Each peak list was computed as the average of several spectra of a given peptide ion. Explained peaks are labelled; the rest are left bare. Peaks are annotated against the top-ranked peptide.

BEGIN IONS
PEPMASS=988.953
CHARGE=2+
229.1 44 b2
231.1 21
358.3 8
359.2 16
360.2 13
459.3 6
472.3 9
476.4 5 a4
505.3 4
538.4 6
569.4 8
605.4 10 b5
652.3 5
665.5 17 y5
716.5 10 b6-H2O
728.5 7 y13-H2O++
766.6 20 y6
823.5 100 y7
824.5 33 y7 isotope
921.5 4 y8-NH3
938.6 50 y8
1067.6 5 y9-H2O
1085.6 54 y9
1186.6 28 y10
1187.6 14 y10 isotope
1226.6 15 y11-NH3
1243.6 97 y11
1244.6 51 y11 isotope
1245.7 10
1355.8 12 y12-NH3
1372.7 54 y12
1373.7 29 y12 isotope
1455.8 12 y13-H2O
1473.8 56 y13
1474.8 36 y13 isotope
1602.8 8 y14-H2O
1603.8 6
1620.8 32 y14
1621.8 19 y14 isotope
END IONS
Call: DLQFTEGTFDGTQQYAR
Assignment confidence: very high, 99%
Next best: none in contention
Calculated monoisotopic mass: 1975.8912 Da
Matched intensity: 88%
Order not shown by the fragments: D1-L2, Q13-R17

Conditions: Sample: Zea mays. Fragmentation mode: HCD. Low-resolution MS/MS; allow 0.5 m/z on fragment masses.